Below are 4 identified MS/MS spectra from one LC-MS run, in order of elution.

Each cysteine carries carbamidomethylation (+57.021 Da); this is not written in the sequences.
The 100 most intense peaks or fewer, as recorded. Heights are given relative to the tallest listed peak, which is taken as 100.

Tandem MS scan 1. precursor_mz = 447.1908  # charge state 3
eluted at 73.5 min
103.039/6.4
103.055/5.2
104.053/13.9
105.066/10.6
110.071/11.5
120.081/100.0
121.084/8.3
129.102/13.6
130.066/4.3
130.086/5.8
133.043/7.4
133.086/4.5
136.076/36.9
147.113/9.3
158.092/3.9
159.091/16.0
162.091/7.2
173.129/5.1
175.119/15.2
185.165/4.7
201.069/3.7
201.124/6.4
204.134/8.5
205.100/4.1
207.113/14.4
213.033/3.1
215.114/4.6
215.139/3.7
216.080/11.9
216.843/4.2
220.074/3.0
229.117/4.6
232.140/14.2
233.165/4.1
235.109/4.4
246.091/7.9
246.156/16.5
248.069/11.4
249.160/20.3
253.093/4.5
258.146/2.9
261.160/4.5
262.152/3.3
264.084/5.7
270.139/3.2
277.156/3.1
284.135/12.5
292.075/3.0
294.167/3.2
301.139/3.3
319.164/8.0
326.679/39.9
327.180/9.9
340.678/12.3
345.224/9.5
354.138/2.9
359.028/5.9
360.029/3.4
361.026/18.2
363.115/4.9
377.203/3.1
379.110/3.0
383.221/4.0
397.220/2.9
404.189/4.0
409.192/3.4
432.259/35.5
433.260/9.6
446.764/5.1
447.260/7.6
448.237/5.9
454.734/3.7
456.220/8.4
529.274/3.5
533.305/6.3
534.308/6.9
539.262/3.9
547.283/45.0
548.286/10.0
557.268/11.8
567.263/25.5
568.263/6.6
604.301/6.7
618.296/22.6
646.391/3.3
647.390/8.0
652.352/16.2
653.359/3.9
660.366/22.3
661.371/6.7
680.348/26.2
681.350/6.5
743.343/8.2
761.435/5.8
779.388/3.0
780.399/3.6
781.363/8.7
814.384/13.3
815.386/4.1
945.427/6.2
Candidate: FSCMAWTHDGK
Estimated confidence: 99%
Precursor neutral mass: 1338.551 Da
Peak annotations:
104.05 Imm-M
110.07 Imm-H
120.08 Imm-F
121.08 Imm-F iso1
129.10 y1-H2O
130.09 y1-NH3
133.04 Imm-C(cam)
147.11 y1
159.09 Imm-W
204.13 y2
207.11 a2
235.11 b2
319.16 y3
354.14 int(THD)
363.12 int(CMA)
379.11 int(SCM)
456.22 y4
539.26 y5-H2O
557.27 y5
743.34 y6
814.38 y7
815.39 y7 iso1
945.43 y8

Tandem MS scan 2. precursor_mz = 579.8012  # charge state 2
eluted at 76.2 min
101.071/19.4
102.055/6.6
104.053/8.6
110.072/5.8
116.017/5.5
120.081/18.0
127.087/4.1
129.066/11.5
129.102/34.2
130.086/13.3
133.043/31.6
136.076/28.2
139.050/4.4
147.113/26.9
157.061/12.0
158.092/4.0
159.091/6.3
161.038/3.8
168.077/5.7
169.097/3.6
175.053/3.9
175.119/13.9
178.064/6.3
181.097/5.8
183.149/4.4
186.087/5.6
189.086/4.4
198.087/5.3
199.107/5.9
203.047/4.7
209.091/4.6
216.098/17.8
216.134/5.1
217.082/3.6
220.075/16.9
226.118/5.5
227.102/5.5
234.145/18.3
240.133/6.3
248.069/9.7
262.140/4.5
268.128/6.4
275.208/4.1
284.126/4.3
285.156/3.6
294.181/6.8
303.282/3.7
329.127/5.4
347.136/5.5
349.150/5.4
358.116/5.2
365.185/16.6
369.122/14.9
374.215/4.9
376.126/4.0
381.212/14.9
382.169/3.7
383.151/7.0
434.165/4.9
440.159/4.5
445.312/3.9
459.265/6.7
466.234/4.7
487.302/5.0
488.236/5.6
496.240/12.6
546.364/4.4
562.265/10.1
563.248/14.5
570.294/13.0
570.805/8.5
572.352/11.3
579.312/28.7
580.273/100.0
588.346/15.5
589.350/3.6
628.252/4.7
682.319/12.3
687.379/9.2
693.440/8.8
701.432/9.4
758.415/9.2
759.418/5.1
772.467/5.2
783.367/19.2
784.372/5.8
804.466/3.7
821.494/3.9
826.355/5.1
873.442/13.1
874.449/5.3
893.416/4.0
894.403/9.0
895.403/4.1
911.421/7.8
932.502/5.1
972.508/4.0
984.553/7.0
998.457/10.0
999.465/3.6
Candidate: EPCALTLAQR
Estimated confidence: 90%
Precursor neutral mass: 1157.588 Da
Peak annotations:
101.07 Imm-Q
102.06 a1
133.04 Imm-C(cam)
158.09 y1-NH3
175.12 y1
199.11 a2
209.09 b2-H2O
227.10 b2
369.12 b3-H2O
374.22 y3
440.16 b4-H2O
487.30 y4
588.35 y5
589.35 y5 iso1
701.43 y6
772.47 y7
932.50 y8
Another precursor seems to contribute: AGPESDAQYQFTGIKK, charge 3, m/z 580.63; its peaks: b2 129.07, y1 147.11, b3 226.12, y2 275.21, y4 445.31, y5 546.36, y7 821.49, y8 984.55

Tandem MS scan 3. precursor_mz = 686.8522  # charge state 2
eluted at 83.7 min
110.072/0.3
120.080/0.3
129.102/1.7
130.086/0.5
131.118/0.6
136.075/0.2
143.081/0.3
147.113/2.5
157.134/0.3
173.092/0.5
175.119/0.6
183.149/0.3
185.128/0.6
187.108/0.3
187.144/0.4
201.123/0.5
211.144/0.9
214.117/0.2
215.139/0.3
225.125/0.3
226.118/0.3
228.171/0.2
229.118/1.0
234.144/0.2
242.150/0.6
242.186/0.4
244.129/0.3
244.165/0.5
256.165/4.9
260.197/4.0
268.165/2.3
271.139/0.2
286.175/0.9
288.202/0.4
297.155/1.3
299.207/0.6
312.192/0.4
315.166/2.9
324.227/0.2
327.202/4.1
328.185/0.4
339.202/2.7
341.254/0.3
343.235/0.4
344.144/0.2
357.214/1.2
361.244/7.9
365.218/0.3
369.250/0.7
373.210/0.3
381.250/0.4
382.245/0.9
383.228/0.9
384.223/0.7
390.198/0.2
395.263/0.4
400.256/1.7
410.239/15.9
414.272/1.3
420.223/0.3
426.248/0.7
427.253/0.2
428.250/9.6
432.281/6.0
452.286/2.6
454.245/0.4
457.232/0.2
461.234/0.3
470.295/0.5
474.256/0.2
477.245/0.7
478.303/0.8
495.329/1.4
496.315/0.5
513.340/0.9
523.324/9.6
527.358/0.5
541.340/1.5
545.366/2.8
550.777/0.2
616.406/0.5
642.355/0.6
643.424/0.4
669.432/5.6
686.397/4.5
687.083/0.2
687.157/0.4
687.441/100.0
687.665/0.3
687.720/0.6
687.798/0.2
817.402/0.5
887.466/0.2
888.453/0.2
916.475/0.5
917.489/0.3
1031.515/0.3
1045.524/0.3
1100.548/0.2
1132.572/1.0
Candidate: LDVEVEQVANEK
Estimated confidence: 90%
Precursor neutral mass: 1371.690 Da
Peak annotations:
129.10 y1-H2O
130.09 y1-NH3
147.11 y1
201.12 a2
229.12 b2
328.19 b3
390.20 y3
457.23 b4
461.23 y4
817.40 y7
916.48 y8
1045.52 y9

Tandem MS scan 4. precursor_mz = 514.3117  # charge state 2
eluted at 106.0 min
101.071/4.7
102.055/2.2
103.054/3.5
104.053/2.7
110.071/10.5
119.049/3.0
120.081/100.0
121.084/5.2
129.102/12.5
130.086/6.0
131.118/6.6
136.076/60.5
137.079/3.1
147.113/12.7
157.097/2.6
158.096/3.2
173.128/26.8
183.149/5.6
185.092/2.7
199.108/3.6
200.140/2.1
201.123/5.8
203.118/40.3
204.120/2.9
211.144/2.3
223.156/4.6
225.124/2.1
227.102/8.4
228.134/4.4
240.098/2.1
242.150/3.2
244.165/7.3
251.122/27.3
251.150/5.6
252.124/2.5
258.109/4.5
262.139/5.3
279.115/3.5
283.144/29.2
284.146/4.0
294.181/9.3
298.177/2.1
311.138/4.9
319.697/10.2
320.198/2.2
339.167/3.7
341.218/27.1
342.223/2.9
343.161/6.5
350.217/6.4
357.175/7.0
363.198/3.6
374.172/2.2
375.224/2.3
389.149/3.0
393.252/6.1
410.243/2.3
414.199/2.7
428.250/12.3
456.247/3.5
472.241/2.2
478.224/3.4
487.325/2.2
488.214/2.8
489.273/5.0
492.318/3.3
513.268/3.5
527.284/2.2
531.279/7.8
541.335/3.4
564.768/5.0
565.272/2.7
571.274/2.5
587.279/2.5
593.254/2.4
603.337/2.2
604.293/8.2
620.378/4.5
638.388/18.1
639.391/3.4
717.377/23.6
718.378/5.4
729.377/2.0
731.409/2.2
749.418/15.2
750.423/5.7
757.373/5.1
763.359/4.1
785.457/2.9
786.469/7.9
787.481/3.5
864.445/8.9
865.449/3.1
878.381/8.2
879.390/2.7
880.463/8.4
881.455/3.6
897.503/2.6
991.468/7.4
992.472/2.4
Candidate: LQDAINILK
Estimated confidence: 90%
Precursor neutral mass: 1026.609 Da
Peak annotations:
101.07 Imm-Q
129.10 y1-H2O
130.09 y1-NH3
147.11 y1
225.12 b2-NH3
242.15 b2
244.17 y4 2+
339.17 b3-H2O
357.18 b3
487.33 y4
786.47 y7
897.50 y8-NH3
Another precursor seems to contribute: FMEQVVFK, charge 2, m/z 514.27; its peaks: b2 279.12, y2 294.18, y3 393.25, y4 492.32, y5 620.38, y6 749.42, y7 880.46

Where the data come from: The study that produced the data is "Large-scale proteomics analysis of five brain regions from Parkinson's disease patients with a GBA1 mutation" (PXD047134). Organism of origin: Homo sapiens. The sample: material: brain tissue; clinical group: idiopathic Parkinson's disease. Proteins were proteolysed with trypsin. For these measurements the instrument was Q Exactive HF and fragmentation was done by HCD.